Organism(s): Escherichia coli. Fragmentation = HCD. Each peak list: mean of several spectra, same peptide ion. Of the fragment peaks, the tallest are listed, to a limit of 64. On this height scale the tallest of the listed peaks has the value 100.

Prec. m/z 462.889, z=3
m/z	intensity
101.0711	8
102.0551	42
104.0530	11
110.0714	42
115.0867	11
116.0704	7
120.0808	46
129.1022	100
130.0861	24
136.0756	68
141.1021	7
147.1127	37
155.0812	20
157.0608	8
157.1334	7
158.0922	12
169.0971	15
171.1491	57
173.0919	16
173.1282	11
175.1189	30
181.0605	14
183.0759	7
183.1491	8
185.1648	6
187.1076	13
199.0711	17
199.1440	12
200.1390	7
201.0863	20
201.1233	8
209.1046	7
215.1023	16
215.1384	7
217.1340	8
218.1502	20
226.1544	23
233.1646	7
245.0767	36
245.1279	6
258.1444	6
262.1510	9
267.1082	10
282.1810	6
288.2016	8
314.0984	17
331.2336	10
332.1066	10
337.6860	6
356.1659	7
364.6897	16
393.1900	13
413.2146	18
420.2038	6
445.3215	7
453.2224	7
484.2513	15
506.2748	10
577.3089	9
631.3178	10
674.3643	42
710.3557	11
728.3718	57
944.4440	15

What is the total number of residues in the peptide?
12 amino acid residues.

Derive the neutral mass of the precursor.
1385.645 Da, the result of (m/z minus 1.00728) times 3.

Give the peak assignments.
102.0551 -> E immonium | 110.0714 -> H immonium | 120.0808 -> F immonium | 129.1022 -> y1-18 | 130.0861 -> y1-17 | 147.1127 -> y1 | 171.1491 -> a2 | 199.1440 -> b2 | 258.1444 -> y2-18 | 314.0984 -> DES-18 internal | 332.1066 -> DES internal | 356.1659 -> FAH internal | 364.6897 -> y6^2 | 413.2146 -> y3 | 420.2038 -> y7-18^2 | 453.2224 -> PFAH internal | 484.2513 -> y4 | 631.3178 -> y5 | 710.3557 -> y6-18 | 728.3718 -> y6 | 944.4440 -> y8

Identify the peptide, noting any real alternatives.
* VVDESEPFAHEK - 0.99

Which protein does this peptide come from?
Bifunctional aldehyde-alcohol dehydrogenase AdhE (adhE, P0A9Q7), residues 325 to 336.

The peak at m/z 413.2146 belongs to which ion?
The peak at m/z 413.2146 is y3: the last 3 residues (HEK), charge 1+.